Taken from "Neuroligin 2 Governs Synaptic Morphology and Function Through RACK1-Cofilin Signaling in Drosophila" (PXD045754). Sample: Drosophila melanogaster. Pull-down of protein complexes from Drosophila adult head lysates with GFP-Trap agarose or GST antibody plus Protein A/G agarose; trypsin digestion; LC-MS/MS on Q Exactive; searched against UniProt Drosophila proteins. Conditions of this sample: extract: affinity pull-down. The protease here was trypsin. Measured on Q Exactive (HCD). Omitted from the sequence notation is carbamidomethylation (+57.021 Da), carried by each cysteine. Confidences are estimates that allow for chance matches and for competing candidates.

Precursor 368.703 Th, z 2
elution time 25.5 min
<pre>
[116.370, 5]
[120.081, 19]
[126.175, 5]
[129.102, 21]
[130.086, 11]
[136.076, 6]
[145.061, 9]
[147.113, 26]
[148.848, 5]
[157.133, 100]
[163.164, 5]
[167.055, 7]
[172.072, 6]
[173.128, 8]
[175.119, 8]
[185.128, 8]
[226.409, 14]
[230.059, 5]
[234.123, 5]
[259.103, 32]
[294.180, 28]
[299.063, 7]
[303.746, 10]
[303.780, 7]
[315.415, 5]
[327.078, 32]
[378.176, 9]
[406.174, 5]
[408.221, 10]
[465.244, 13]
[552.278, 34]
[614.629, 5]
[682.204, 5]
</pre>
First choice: ALSGNFK
Chance of being right: 98%
Modified residues: none; Elemental formula: C33H53N9O10; Monoisotopic mass: 735.3915 Da; Backbone bonds with an ion: 5 of 6; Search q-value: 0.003; Taxon: Drosophila melanogaster; Observed mass: 735.391 Da; Order not fixed by the main ion series: A1-L2
Peak identities:
120.081	F immonium
129.102	y_1-H2O
130.086	y_1-NH3
145.061	SG internal
147.113	y_1
157.133	a_2
172.072	GN internal
185.128	b_2
259.103	SGN internal
294.180	y_2
406.174	SGNF internal
408.221	y_3
465.244	y_4
552.278	y_5